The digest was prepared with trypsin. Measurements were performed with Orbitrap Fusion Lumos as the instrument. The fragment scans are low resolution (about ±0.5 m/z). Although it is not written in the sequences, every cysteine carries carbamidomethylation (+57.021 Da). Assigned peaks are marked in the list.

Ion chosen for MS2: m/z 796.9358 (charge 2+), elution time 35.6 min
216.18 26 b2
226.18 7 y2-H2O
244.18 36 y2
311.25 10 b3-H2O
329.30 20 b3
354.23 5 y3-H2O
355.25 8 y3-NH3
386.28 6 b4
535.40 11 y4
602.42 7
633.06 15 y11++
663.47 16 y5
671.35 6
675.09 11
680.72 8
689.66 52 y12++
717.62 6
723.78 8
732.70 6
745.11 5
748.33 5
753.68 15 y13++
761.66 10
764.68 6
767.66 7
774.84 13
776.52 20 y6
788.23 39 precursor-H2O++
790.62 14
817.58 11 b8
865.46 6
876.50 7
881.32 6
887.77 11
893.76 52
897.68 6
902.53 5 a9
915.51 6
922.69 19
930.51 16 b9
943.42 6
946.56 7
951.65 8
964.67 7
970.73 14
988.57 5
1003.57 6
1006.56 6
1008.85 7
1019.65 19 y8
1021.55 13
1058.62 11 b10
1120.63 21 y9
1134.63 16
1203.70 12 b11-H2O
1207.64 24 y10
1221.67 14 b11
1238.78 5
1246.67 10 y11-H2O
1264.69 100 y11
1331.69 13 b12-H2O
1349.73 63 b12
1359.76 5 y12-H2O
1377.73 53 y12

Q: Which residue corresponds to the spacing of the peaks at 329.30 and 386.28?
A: The match is glycine (G): gap 56.98, residue mass 57.02.

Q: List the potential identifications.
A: SKIGSTENIKYQPK, high, 99%